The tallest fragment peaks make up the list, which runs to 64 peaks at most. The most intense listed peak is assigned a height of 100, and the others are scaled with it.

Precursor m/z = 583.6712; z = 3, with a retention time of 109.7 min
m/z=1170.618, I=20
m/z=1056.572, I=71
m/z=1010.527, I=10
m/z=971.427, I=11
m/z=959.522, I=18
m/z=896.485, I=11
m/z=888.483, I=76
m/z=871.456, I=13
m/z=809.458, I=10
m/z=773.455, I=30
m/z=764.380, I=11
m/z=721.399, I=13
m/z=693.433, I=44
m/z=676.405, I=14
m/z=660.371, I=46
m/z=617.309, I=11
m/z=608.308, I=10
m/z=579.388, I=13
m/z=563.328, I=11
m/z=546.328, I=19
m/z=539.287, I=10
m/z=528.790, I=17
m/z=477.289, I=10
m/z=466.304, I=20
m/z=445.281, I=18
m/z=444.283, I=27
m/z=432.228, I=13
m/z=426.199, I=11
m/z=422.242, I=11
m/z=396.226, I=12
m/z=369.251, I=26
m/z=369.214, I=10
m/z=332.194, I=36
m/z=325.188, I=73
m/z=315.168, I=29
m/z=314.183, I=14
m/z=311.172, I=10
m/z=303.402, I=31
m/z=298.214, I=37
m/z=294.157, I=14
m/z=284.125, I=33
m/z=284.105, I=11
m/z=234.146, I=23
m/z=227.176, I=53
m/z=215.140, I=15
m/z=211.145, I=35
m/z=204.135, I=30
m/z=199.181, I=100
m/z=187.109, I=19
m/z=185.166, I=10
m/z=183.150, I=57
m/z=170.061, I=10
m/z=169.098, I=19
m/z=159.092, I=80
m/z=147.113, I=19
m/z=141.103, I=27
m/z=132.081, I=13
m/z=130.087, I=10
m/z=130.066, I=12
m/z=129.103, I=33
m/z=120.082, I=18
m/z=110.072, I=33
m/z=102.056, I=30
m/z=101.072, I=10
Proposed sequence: ILAAPINPADINTIQGK (prob. 0.99)
Mods: none
Elemental formula: C78H133N21O24
Mass error: +4.9 ppm
Backbone bonds with an ion: 15 of 16
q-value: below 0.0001
Fragment matches: 147.113 y1+ | 204.135 y2+ | 332.194 y3+ | 445.281 y4+ | 546.328 y5+ | 660.371 y6+ | 773.455 y7+ | 888.483 y8+ | 959.522 y9+ | 1056.572 y10+ | 528.790 y10++ | 1170.618 y11+ | 227.176 b2+ | 298.214 b3+ | 369.251 b4+ | 466.304 b5+ | 579.388 b6+ | 693.433 b7+ | 129.103 y1-H2O+ | 130.087 y1-NH3+ | 187.109 y2-NH3+ | 314.183 y3-H2O+ | 315.168 y3-NH3+ | 871.456 y8-NH3+ | 809.458 y16-H2O++ | 676.405 b7-NH3+ | 199.181 a2+ | 141.103 int. AP-CO | 169.098 int. AP | 183.150 int. PI-CO | 211.145 int. PI | 215.140 int. TI | 284.125 int. PAD | 325.188 int. PIN | 396.226 int. APIN | 422.242 int. PINP | 608.308 int. PINPAD | 101.072 imm. Q

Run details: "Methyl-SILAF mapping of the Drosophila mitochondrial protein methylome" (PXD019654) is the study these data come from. Sample species: Drosophila melanogaster. Peptides were generated by digestion with trypsin. The fragmentation method was HCD.